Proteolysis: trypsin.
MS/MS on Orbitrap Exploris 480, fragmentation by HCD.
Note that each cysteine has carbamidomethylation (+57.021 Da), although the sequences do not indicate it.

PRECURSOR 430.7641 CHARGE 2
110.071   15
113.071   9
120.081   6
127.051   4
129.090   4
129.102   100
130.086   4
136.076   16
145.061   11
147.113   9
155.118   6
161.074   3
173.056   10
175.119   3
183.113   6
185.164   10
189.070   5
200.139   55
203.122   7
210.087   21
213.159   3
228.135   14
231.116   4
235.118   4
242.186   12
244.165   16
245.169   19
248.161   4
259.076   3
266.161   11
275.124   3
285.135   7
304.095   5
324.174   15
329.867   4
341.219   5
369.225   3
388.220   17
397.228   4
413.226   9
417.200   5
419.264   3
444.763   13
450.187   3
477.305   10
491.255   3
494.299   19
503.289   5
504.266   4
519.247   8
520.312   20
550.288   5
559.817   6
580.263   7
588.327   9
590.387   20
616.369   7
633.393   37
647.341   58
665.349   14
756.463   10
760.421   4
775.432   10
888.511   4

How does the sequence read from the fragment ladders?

A precursor at m/z 430.7641 with charge 2+ means a neutral mass of 859.514 Da.

With water plus a proton (19.018) as the starting point, the y ladder from the C-terminus reads:
y1 147.113: +128.095 = K
y2 248.161: +101.048 = T
y3 419.264: +171.103 = K(+43.01)
y4 520.312: +101.048 = T
y5 633.393: +113.081 = L/I
Subtract the last y ion from the whole peptide (MH+): 227.13 = a gap that could be A + R, or L/I + N, or Q + V

For the b series, read from the N-terminus and start from a proton (1.007):
b2 228.135: +227.128 = a gap that could be A + R, or L/I + N, or Q + V
b3 341.219: +113.084 = L/I

Result: {227.128}LTK(carb)TK, incomplete where a mass is shown. Read L as L or I.

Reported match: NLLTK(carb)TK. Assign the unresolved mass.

- NL: calculated 227.127, observed 227.128
Calculated mass 859.513 Da; observed 859.514 Da.

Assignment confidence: fairly high
Peak identities: y1-18 129.102 | a2 200.139 | y5 633.393 | y4 520.312 | b2 228.135 | y1 147.113 | y5-17 616.369 | b3 341.219 | y4-17 503.289 | y1-17 130.086 | y2 248.161 | y3 419.264